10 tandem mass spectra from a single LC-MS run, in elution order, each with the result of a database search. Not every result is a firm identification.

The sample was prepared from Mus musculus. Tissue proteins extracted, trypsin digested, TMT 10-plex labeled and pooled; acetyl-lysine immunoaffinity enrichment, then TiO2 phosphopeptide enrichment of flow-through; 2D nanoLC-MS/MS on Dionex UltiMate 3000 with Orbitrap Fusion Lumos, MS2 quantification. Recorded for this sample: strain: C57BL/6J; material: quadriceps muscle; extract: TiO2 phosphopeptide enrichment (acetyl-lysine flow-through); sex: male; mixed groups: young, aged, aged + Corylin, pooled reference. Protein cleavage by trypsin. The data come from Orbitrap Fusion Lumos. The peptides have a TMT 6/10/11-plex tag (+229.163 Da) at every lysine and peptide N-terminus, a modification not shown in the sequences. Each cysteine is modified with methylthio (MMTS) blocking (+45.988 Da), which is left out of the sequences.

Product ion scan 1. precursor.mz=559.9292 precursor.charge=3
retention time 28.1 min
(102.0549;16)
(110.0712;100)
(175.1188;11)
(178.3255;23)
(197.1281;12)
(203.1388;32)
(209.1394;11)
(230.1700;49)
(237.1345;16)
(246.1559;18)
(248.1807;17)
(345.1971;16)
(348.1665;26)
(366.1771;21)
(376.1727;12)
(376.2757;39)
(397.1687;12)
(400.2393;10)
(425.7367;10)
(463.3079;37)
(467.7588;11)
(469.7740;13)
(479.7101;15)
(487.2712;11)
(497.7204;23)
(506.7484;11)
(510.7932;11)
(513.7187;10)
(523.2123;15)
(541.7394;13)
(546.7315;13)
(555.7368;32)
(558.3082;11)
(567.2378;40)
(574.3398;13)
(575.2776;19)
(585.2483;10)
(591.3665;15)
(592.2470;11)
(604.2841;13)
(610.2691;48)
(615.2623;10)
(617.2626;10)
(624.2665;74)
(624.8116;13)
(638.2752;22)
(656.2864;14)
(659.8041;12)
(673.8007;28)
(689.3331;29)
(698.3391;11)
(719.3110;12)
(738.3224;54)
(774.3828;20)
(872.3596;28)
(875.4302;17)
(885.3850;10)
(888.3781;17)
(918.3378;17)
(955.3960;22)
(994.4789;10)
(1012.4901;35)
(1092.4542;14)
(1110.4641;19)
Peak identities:
| m/z | ion |
|---|---|
| 203.1388 | y(2) |
| 397.1687 | b(1) |
| 585.2483 | b(3) |
| 656.2864 | b(4) |
| 872.3596 | b(6) |
| 1110.4641 | b(8) |
| 555.7368 | b(8)(2+) |
| 624.2665 | b(9)(2+) |
| 673.8007 | b(10)(2+) |
| 738.3224 | b(11)(2+) |
| 400.2393 | b(2)-H3PO4 |
| 487.2712 | b(3)-H3PO4 |
| 567.2378 | b(3)-H2O |
| 558.3082 | b(4)-H3PO4 |
| 638.2752 | b(4)-H2O |
| 774.3828 | b(6)-H3PO4 |
| 875.4302 | b(7)-H3PO4 |
| 955.3960 | b(7)-H2O |
| 1012.4901 | b(8)-H3PO4 |
| 1092.4542 | b(8)-H2O |
| 506.7484 | b(8)-H3PO4(2+) |
| 546.7315 | b(8)-H2O(2+) |
| 575.2776 | b(9)-H3PO4(2+) |
| 615.2623 | b(9)-H2O(2+) |
| 624.8116 | b(10)-H3PO4(2+) |
| 689.3331 | b(11)-H3PO4(2+) |
| 209.1394 | HV-CO internal |
| 237.1345 | HV internal |
| 348.1665 | HVE-H2O internal |
| 366.1771 | HVE internal |
| 376.1727 | THH internal |
| 102.0549 | E immonium |
| 110.0712 | H immonium |
| 230.1700 | intact tag |
Peptide matches: {"S[+79.9663]TSATDTHHVELA": "very high, 98%"}
Modifications: phosphorylation on S1
Protein: Branched-chain alpha-ketoacid dehydrogenase kinase (Bckdk, O55028)
Taxon: Mus musculus
Residues whose order the peaks leave open: T2-S3, T5-D6, T7-H8, L12-A13

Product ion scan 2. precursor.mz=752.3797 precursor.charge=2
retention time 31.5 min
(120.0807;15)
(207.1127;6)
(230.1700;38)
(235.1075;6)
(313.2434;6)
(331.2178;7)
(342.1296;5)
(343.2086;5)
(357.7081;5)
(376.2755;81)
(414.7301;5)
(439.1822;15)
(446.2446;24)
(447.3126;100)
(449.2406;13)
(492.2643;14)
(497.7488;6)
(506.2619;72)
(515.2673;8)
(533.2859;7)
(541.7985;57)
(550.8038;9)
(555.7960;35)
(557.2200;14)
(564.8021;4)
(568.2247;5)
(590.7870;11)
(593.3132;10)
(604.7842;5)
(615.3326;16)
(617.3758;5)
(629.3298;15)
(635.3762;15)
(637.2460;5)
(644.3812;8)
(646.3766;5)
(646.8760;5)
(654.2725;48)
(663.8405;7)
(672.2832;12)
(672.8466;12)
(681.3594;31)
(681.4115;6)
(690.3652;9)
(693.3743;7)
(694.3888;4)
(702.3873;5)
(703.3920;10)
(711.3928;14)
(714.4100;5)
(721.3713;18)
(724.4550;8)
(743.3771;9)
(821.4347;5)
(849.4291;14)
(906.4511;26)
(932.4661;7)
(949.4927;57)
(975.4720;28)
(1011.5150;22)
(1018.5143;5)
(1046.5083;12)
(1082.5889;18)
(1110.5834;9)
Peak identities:
| m/z | ion |
|---|---|
| 376.2755 | y(1) |
| 447.3126 | y(2) |
| 331.2178 | b(1) |
| 446.2446 | b(2) |
| 593.3132 | b(3) |
| 721.3713 | b(4) |
| 849.4291 | b(5) |
| 906.4511 | b(6) |
| 693.3743 | a(4) |
| 821.4347 | a(5) |
| 120.0807 | F immonium |
| 230.1700 | intact tag |
Peptide matches: {"TDFQQGCAK picked at isotope +2": "very high, 99%"}
Modifications: only the fixed ones
Protein: Persulfide dioxygenase ETHE1, mitochondrial (Ethe1, Q9DCM0)
Taxon: Mus musculus
Residues whose order the peaks leave open: none

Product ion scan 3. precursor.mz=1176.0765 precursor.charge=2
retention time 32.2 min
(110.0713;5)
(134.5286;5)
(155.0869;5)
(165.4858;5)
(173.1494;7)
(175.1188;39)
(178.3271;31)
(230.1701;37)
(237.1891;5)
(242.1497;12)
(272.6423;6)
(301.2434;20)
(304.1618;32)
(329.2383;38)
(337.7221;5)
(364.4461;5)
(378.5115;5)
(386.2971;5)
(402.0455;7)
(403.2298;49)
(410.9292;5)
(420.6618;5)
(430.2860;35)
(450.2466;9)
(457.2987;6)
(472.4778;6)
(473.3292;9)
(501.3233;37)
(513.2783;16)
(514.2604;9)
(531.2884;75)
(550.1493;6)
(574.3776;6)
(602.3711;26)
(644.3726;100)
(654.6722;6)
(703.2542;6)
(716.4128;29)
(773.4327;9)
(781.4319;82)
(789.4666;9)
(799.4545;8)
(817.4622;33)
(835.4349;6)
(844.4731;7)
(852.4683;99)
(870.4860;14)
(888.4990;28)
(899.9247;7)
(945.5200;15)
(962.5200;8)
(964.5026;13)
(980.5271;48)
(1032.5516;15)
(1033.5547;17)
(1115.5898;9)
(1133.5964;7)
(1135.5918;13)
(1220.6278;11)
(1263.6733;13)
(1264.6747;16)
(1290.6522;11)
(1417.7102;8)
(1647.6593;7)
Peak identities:
| m/z | ion |
|---|---|
| 175.1188 | y(1) |
| 304.1618 | y(2) |
| 403.2298 | y(3) |
| 531.2884 | y(4) |
| 644.3726 | y(5) |
| 781.4319 | y(6) |
| 852.4683 | y(7) |
| 980.5271 | y(8) |
| 329.2383 | b(1) |
| 430.2860 | b(2) |
| 501.3233 | b(3) |
| 602.3711 | b(4) |
| 716.4128 | b(5) |
| 817.4622 | b(6) |
| 888.4990 | b(7) |
| 945.5200 | b(8) |
| 1032.5516 | b(9) |
| 1133.5964 | b(10) |
| 1220.6278 | b(11) |
| 513.2783 | y(4)-H2O |
| 514.2604 | y(4)-NH3 |
| 835.4349 | y(7)-NH3 |
| 962.5200 | y(8)-H2O |
| 799.4545 | b(6)-H2O |
| 870.4860 | b(7)-H2O |
| 1115.5898 | b(10)-H2O |
| 301.2434 | a(1) |
| 473.3292 | a(3) |
| 574.3776 | a(4) |
| 789.4666 | a(6) |
| 242.1497 | LQ internal |
| 450.2466 | QAHL internal |
| 110.0713 | H immonium |
| 230.1701 | intact tag |
| 1033.5547 | b(9) isotope |
Peptide matches: {"VTATNTAGSTSCQAHLQVER picked at isotope +2": "high, 95%"}
Modifications: only the fixed ones
Protein: Titin (Ttn, A2ASS6)
Taxon: Mus musculus
Residues whose order the peaks leave open: none

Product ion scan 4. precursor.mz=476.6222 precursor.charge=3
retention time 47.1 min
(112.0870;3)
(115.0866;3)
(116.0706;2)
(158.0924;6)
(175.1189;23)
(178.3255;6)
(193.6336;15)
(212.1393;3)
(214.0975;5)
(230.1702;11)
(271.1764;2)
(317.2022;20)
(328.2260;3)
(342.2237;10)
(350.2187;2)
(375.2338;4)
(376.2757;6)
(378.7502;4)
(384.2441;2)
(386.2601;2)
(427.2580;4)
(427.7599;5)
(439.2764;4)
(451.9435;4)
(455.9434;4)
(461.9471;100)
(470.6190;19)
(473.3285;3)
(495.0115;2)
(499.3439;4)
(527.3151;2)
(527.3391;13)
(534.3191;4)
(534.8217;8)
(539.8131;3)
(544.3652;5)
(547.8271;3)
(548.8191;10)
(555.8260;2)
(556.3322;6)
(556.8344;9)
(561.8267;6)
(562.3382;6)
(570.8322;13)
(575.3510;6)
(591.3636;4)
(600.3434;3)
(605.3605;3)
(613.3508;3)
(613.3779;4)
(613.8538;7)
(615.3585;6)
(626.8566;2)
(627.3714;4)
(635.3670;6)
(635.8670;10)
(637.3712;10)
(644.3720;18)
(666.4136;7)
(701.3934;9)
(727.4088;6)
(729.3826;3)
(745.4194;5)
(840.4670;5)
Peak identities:
| m/z | ion |
|---|---|
| 175.1189 | y(1) |
| 375.2338 | y(3) |
| 575.3510 | y(5) |
| 644.3720 | y(6) |
| 745.4194 | y(7) |
| 556.3322 | y(10)(2+) |
| 317.2022 | b(1) |
| 527.3391 | b(3) |
| 342.2237 | b(4)(2+) |
| 427.2580 | b(6)(2+) |
| 527.3151 | b(8)(2+) |
| 570.8322 | b(9)(2+) |
| 627.3714 | b(10)(2+) |
| 158.0924 | y(1)-NH3 |
| 271.1764 | y(2)-NH3 |
| 727.4088 | y(7)-H2O |
| 666.4136 | b(4)-NH3 |
| 561.8267 | b(9)-H2O(2+) |
| 386.2601 | a(2) |
| 499.3439 | a(3) |
| 470.6190 | precursor-H2O(3+) |
| 112.0870 | R-NH3 immonium |
| 230.1702 | intact tag |
Peptide matches: {"SPLRTS[-18.0106]LSSLR": "high, 85%", "SPLRT[-18.0106]SLSSLR": "very low, 5%"}
Modifications: dehydration on S6
Protein: Junctophilin-2 (Jph2, Q9ET78)
Taxon: Mus musculus
Residues whose order the peaks leave open: P2-L3, L7-S8

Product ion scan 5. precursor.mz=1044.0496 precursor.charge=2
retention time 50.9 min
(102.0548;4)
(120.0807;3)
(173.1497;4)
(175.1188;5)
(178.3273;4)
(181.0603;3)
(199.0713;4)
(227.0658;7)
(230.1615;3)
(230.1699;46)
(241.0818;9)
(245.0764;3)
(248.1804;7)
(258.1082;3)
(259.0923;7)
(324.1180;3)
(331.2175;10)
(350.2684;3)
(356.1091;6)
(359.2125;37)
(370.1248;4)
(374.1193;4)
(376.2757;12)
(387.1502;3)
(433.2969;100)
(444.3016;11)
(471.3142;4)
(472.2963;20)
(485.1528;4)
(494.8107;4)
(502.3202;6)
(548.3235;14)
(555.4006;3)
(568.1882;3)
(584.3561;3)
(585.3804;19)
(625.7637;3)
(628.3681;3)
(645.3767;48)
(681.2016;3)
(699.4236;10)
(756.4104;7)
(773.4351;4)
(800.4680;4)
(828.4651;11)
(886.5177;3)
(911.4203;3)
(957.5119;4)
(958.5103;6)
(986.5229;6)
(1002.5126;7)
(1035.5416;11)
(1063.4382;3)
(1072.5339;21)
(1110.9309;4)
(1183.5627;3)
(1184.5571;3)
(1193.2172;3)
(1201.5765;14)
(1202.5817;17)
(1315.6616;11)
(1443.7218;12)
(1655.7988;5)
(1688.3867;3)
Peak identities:
| m/z | ion |
|---|---|
| 376.2757 | y(1) |
| 433.2969 | y(2) |
| 548.3235 | y(3) |
| 645.3767 | y(4) |
| 773.4351 | y(5) |
| 886.5177 | y(6) |
| 359.2125 | b(1) |
| 472.2963 | b(2) |
| 585.3804 | b(3) |
| 699.4236 | b(4) |
| 828.4651 | b(5) |
| 957.5119 | b(6) |
| 1072.5339 | b(7) |
| 1201.5765 | b(8) |
| 756.4104 | y(5)-NH3 |
| 1183.5627 | b(8)-H2O |
| 1184.5571 | b(8)-NH3 |
| 331.2175 | a(1) |
| 444.3016 | a(2) |
| 800.4680 | a(5) |
| 1035.5416 | precursor-NH3(2+) |
| 227.0658 | ED-H2O internal |
| 241.0818 | EE-H2O internal |
| 245.0764 | ED internal |
| 259.0923 | EE internal |
| 356.1091 | EED-H2O internal |
| 374.1193 | EED internal |
| 102.0548 | E immonium |
| 230.1699 | intact tag |
| 1202.5817 | b(8) isotope |
Peptide matches: {"EILNEEDEIQPN[+0.9840]GK": "very high, 99%"}
Modifications: deamidation on N12
Protein: Fatty acid CoA ligase Acsl3 (Acsl3, Q9CZW4)
Taxon: Mus musculus
Residues whose order the peaks leave open: none

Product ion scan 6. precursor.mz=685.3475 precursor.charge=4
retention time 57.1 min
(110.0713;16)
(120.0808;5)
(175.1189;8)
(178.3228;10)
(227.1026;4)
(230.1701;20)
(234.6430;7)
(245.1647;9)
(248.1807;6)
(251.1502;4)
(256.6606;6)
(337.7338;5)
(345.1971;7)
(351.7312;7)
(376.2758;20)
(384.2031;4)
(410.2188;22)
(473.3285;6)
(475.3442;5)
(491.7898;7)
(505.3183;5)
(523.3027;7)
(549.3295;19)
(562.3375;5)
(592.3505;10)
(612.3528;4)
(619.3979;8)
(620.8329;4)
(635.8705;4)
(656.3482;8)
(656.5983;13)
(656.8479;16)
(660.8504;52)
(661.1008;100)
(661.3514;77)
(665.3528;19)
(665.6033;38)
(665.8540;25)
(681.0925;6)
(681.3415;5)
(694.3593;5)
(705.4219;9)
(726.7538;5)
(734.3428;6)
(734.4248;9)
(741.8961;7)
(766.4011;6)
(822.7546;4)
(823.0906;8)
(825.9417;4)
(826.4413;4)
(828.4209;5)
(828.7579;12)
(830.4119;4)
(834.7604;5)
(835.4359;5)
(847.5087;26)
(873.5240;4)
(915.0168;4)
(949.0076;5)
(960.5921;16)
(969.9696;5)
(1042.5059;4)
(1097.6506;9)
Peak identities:
| m/z | ion |
|---|---|
| 175.1189 | y(1) |
| 234.6430 | y(3)(2+) |
| 345.1971 | b(1) |
| 351.7312 | b(2)(2+) |
| 734.3428 | b(8)(2+) |
| 1042.5059 | y(8)-NH3 |
| 969.9696 | y(16)-H3PO4(2+) |
| 491.7898 | b(5)-H3PO4(2+) |
| 620.8329 | b(7)-H3PO4(2+) |
| 741.8961 | b(9)-H3PO4(2+) |
| 660.8504 | precursor-H3PO4(4+) |
| 681.0925 | precursor-NH3(4+) |
| 110.0713 | H immonium |
| 120.0808 | F immonium |
| 230.1701 | intact tag |
| 661.1008 | precursor-H3PO4(4+) isotope |
| 661.3514 | precursor-H3PO4(4+) 2nd isotope |
| 681.3415 | precursor-NH3(4+) isotope |
Peptide matches: {"DKPNS[+79.9663]EEEIVSFVEEHRR": "high, 90%"}
Modifications: phosphorylation on S5
Protein: Calsequestrin-1 (Casq1, O09165)
Taxon: Mus musculus
Residues whose order the peaks leave open: P3-E8, I9-E15, H16-R17

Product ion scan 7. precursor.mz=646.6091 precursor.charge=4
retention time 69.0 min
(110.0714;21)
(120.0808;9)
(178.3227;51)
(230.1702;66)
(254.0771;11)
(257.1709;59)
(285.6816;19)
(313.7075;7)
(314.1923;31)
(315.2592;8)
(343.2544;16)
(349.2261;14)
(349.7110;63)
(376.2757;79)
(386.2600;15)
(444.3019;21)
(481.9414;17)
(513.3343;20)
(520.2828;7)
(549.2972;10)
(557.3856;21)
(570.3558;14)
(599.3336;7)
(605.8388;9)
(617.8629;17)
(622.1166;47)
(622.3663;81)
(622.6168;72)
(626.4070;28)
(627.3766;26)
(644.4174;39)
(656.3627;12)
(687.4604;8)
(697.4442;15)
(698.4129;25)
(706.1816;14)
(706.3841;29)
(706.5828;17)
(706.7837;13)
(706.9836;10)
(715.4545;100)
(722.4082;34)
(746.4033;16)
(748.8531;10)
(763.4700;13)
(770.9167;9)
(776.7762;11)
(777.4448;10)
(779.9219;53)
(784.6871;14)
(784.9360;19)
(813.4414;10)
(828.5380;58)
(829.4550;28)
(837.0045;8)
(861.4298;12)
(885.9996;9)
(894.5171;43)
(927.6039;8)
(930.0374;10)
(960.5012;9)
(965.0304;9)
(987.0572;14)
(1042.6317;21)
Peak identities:
| m/z | ion |
|---|---|
| 376.2757 | y(1) |
| 513.3343 | y(2) |
| 257.1709 | y(2)(2+) |
| 570.3558 | y(3) |
| 285.6816 | y(3)(2+) |
| 627.3766 | y(4) |
| 314.1923 | y(4)(2+) |
| 698.4129 | y(5) |
| 349.7110 | y(5)(2+) |
| 813.4414 | y(6) |
| 960.5012 | y(7) |
| 343.2544 | b(1) |
| 444.3019 | b(2) |
| 557.3856 | b(3) |
| 644.4174 | b(4) |
| 715.4545 | b(5) |
| 828.5380 | b(6) |
| 927.6039 | b(7) |
| 1042.6317 | b(8) |
| 885.9996 | b(12)(2+) |
| 722.4082 | y(10)-H3PO4(2+) |
| 779.9219 | y(11)-H3PO4(2+) |
| 829.4550 | y(12)-H3PO4(2+) |
| 965.0304 | y(15)-H3PO4(2+) |
| 626.4070 | b(4)-H2O |
| 697.4442 | b(5)-H2O |
| 763.4700 | b(11)-H3PO4(2+) |
| 837.0045 | b(12)-H3PO4(2+) |
| 894.5171 | b(13)-H3PO4(2+) |
| 930.0374 | b(14)-H3PO4(2+) |
| 987.0572 | b(16)-H3PO4(2+) |
| 315.2592 | a(1) |
| 687.4604 | a(5) |
| 622.1166 | precursor-H3PO4(4+) |
| 110.0714 | H immonium |
| 120.0808 | F immonium |
| 230.1702 | intact tag |
| 622.3663 | precursor-H3PO4(4+) isotope |
| 622.6168 | precursor-H3PO4(4+) 2nd isotope |
Peptide matches: {"LTLSALVDGKS[+79.9663]FN[+0.9840]AGGHK": "high, 90%"}
Modifications: phosphorylation on S11 and deamidation on N13
Protein: Non-selective voltage-gated ion channel VDAC2 (Vdac2, Q60930)
Taxon: Mus musculus
Residues whose order the peaks leave open: G9-S11

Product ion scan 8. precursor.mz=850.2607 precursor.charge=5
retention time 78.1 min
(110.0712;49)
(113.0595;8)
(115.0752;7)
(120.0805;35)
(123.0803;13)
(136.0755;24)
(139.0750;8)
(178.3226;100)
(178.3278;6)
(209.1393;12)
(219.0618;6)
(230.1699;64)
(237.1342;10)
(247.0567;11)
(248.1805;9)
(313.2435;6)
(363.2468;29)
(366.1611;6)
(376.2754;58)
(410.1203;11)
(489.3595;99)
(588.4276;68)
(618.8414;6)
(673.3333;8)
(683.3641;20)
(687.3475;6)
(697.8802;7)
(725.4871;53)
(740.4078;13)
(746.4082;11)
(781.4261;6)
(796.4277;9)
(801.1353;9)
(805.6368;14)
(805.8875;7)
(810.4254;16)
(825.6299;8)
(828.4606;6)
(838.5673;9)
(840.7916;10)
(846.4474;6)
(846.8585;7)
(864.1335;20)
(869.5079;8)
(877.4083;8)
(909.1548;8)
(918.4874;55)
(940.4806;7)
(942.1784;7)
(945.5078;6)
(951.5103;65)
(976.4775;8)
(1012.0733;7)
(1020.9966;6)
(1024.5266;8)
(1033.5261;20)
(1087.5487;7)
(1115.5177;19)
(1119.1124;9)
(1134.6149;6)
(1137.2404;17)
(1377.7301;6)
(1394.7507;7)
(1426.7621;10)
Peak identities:
| m/z | ion |
|---|---|
| 376.2754 | y(1) |
| 489.3595 | y(2) |
| 588.4276 | y(3) |
| 725.4871 | y(4) |
| 363.2468 | y(4)(2+) |
| 838.5673 | y(5) |
| 1394.7507 | y(9) |
| 697.8802 | y(9)(2+) |
| 366.1611 | b(4)(2+) |
| 1115.5177 | b(8) |
| 810.4254 | b(10)(2+) |
| 940.4806 | b(12)(2+) |
| 1119.1124 | b(13)(2+) |
| 746.4082 | b(13)(3+) |
| 864.1335 | b(17)(3+) |
| 918.4874 | b(18)(3+) |
| 1426.7621 | b(19)(2+) |
| 951.5103 | b(19)(3+) |
| 1033.5261 | b(21)(3+) |
| 1377.7301 | y(9)-NH3 |
| 209.1393 | HV-CO internal |
| 219.0618 | PC-CO internal |
| 237.1342 | HV internal |
| 247.0567 | PC internal |
| 410.1203 | PCY internal |
| 110.0712 | H immonium |
| 120.0805 | F immonium |
| 136.0755 | Y immonium |
| 230.1699 | intact tag |
Peptide matches: {"CQHSVLGDFKPYKPGQAYVPCYFIHVLK picked at isotope +1": "very high, 98%"}
Modifications: only the fixed ones
Protein: Glycine N-methyltransferase (Gnmt, Q9QXF8)
Taxon: Mus musculus
Residues whose order the peaks leave open: C1-S4, V5-D8, F9-K10, P11-Y12, P14-A17, P20-C21, Y22-F23

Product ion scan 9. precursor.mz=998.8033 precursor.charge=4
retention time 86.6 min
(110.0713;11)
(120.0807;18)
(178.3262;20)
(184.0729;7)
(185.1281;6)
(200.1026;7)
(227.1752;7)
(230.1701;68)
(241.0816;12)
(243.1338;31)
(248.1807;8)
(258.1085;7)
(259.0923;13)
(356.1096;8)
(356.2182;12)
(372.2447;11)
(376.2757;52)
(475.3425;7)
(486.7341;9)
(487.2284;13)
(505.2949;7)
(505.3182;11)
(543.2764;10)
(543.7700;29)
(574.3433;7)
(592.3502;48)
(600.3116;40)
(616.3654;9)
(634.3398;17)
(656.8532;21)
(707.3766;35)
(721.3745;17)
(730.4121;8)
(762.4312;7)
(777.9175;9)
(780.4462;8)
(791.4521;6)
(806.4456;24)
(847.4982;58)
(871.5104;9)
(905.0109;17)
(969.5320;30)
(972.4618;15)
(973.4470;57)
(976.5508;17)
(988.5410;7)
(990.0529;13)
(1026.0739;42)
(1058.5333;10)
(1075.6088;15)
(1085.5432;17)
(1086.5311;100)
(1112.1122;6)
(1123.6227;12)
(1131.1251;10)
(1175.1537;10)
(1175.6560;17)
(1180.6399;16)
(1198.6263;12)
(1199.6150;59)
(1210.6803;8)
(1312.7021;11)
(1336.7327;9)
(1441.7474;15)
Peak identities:
| m/z | ion |
|---|---|
| 376.2757 | y(1) |
| 505.3182 | y(2) |
| 592.3502 | y(3) |
| 707.3766 | y(4) |
| 806.4456 | y(5) |
| 976.5508 | y(7) |
| 791.4521 | y(19)(3+) |
| 505.2949 | b(2) |
| 634.3398 | b(3) |
| 574.3433 | y(3)-H2O |
| 356.2182 | ELI internal |
| 120.0807 | F immonium |
| 230.1701 | intact tag |
Peptide matches: {"QFEM[+15.9949]EELILELAAQVLEDKGVGVGLVDSEK": "low, 40%", "something else": "low, 60%"}

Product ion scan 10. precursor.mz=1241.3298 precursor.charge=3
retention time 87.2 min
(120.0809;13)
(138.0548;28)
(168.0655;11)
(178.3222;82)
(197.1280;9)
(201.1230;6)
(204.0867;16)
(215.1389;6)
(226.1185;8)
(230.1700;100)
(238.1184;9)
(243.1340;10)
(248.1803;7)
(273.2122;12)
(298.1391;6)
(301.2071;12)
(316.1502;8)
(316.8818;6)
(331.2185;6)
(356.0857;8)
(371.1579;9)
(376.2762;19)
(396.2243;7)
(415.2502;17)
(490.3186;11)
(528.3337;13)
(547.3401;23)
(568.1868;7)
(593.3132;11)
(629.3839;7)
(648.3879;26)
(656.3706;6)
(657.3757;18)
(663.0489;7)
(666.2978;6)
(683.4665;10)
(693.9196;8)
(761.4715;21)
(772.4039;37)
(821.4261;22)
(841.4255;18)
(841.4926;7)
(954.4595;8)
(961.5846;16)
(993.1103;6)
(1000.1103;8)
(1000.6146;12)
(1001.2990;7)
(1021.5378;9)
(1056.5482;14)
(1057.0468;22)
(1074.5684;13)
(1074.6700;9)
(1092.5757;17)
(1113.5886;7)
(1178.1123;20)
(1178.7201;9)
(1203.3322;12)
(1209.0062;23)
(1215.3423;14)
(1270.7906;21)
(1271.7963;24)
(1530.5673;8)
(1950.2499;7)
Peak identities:
| m/z | ion |
|---|---|
| 376.2762 | y(1) |
| 490.3186 | y(3) |
| 547.3401 | y(4) |
| 648.3879 | y(5) |
| 761.4715 | y(6) |
| 961.5846 | y(8) |
| 1074.6700 | y(9) |
| 1270.7906 | y(11) |
| 1000.1103 | y(15)(2+) |
| 301.2071 | b(1) |
| 415.2502 | b(2) |
| 528.3337 | b(3) |
| 657.3757 | b(4) |
| 772.4039 | b(5) |
| 841.4255 | b(6)-H3PO4 |
| 1056.5482 | b(15)-H3PO4(2+) |
| 273.2122 | a(1) |
| 629.3839 | a(4) |
| 230.1700 | intact tag |
| 1000.6146 | y(15)(2+) isotope |
| 1057.0468 | b(15)-H3PO4(2+) isotope |
| 1271.7963 | y(11) isotope |
Peptide matches: {"ANLQ[+0.9840]DS[+79.9663]GEQDELLKEIEPVLSILTGGGK": "high, 90%"}
Modifications: deamidation on Q4 and phosphorylation on S6
Protein: Nitric oxide synthase 1 (Nos1, Q9Z0J4)
Taxon: Mus musculus
Residues whose order the peaks leave open: S6-L13, K14-E17, P18-V19, S21-I22